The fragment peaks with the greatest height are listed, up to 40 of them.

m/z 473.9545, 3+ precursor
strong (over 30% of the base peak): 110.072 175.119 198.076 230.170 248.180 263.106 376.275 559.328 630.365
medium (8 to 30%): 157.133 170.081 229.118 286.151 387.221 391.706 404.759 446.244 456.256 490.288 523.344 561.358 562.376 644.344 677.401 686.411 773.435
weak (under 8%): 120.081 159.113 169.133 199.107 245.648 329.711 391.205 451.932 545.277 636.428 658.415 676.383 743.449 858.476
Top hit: [TMT6plex]-DTIAIDSVK[TMT6plex] [99%]
Formula: C57[13C]8H112N12[15N]2O20 | Precursor error: +2.1 ppm | Matched intensity: 40% | Precursor neutral mass: 1418.842 Da | Order not fixed by the main ion series: D1-T2, S7-V8
What each peak is:
- 376.275: y1
- 630.365: b4
- 230.170: cleaved tag
- 559.328: b3
- 677.401: y4
- 562.376: y3
- 446.244: b2
- 858.476: b6
- 743.449: b5

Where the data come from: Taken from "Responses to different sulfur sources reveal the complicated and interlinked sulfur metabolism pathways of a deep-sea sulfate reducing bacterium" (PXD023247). This sample is of Oceanidesulfovibrio marinus origin. The proteins had been digested by trypsin. Instrument: Q Exactive Plus (fragmentation by HCD).